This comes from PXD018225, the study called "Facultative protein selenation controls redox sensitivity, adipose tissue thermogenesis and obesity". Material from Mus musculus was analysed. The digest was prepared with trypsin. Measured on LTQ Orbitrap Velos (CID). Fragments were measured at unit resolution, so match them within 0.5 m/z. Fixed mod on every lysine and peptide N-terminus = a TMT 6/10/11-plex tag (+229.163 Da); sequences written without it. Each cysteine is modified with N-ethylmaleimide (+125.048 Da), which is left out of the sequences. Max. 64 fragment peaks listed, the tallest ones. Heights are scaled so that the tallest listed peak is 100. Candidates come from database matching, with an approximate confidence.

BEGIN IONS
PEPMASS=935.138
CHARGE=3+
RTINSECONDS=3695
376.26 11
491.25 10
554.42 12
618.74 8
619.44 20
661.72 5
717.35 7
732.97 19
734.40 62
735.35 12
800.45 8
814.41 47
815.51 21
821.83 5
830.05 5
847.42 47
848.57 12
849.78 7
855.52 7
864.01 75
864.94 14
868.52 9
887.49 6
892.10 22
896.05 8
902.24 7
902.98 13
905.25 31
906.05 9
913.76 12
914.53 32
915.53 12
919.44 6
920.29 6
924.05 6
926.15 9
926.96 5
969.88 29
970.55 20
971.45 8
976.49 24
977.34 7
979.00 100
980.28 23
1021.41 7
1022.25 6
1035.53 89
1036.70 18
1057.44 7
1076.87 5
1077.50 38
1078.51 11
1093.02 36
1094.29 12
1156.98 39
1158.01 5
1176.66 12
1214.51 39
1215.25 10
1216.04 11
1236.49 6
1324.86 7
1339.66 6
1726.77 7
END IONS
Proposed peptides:
  VHSPSGALEECYVTEIDQDK, firm, 99%
PTMs: only the fixed ones; Explained intensity: 69%; Bonds covered: 12 of 19; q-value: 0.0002; Taxon: Mus musculus; Order taken from the database: V1-L8
Fragment ions: 376.26 y1 +K, 491.25 y2 +D, 619.44 y3 +Q, 734.40 y4 +D, 847.42 y5 +I, 976.49 y6 +E, 1176.66 y8 +VT, 1339.66 y9 +Y, 913.76 y12++ +EEC, 554.42 b9++, 1236.49 b10 +E, 618.74 b10++, 732.97 b11++ +C, 814.41 b12++ +Y, 1726.77 b13 +V, 864.01 b13++, 914.53 b14++ +T, 979.00 b15++ +E, 1035.53 b16++ +I, 1093.02 b17++ +D, 1156.98 b18++ +Q, 1214.51 b19++ +D, 717.35 y4-NH3, 969.88 y13++ or b15-H2O++, 1077.50 y7 or y16++, 735.35 y4 iso1, 848.57 y5 iso1, 977.34 y6 iso1